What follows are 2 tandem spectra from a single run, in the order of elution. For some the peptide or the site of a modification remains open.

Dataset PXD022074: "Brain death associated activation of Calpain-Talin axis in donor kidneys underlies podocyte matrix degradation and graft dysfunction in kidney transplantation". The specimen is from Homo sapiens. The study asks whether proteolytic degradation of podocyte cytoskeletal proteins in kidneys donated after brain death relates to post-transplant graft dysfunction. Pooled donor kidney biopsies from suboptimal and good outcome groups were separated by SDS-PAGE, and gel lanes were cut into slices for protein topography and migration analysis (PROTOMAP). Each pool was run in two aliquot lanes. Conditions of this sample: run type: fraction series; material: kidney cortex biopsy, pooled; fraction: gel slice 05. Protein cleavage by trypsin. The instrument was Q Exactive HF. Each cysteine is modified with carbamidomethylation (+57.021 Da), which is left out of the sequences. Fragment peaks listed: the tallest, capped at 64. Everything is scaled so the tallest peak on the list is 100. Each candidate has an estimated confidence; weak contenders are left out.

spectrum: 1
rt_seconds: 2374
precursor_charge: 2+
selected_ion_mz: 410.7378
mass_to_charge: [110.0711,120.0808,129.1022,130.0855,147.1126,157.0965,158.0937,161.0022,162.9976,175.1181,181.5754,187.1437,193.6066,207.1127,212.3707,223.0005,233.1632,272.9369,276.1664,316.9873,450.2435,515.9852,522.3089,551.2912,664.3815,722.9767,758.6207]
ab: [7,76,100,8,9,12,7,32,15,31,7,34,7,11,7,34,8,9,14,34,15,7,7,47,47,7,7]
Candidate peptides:
#1 GVLTQFR (75%)
Labelled peaks: 120.0808 -> Imm-F | 129.1022 -> a2 | 157.0965 -> b2 | 158.0937 -> y1-NH3 | 175.1181 -> y1 | 450.2435 -> y3 | 551.2912 -> y4 | 664.3815 -> y5

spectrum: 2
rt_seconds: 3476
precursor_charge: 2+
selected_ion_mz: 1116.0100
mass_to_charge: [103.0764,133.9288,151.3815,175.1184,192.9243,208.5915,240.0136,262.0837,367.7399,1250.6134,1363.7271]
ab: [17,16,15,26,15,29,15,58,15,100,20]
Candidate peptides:
#1 TCNVDYDIGATQCNFILAR (60%)
Labelled peaks: 175.1184 -> y1 | 262.0837 -> b2 | 1250.6134 -> y11 | 1363.7271 -> y12